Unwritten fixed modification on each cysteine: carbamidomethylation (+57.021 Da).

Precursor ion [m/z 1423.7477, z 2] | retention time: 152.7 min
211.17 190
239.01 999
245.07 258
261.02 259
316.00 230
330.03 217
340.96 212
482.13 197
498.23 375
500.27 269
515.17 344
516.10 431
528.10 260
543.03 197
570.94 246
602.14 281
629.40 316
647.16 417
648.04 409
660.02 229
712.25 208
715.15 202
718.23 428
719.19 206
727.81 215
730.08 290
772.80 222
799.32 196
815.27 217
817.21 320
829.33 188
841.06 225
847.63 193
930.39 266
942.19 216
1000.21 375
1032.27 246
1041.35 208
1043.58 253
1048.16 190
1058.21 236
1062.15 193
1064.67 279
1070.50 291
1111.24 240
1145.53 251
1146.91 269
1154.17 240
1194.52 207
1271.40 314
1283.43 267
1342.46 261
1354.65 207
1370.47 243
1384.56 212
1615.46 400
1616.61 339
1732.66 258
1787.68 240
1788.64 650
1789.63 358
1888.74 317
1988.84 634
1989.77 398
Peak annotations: 718.23: y(8)+, 647.16: y(7)+ or b(6)+, 817.21: y(9)+, 1070.50: y(12)-H2O+, 930.39: y(10)+, 1145.53: y(13)+, 1787.68: y(19)+, 1041.35: b(10)-H2O+, 719.19: y(8)+ iso1, 799.32: y(9)-H2O+ or y(17)-H2O++
Sequence: LSMESVLVTVTATMTHGSALVAAGTEAAK, probability 90%
Formula: C121H208N32O42S2 | Precursor error: +8.5 ppm | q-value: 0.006 | Source protein: Uncharacterized protein ORF123 (ORF123, F1D1E6) | Order taken from the database: L1-V10, T11-H16, G17-A19, A22-K29

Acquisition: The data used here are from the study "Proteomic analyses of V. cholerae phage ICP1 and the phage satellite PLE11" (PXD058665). Species listed for the study: Vibrio cholerae O1 biovar El Tor str. N16961 and Vibrio phage ICP1_2006_E. Conditions of this sample: strain: ICP1_2006_Dha_E deltaCRISPR deltacas2-3; material: purified ICP1 virions; genotype: PLE-negative host; treatment: infection with ICP1_2006_Dha_E deltaCRISPR deltacas2-3 at MOI 2.5. Digestion of the proteins employed trypsin. The instrument was Orbitrap Fusion Lumos, and the fragmentation method was HCD. Fragment m/z values are accurate only to about 0.5.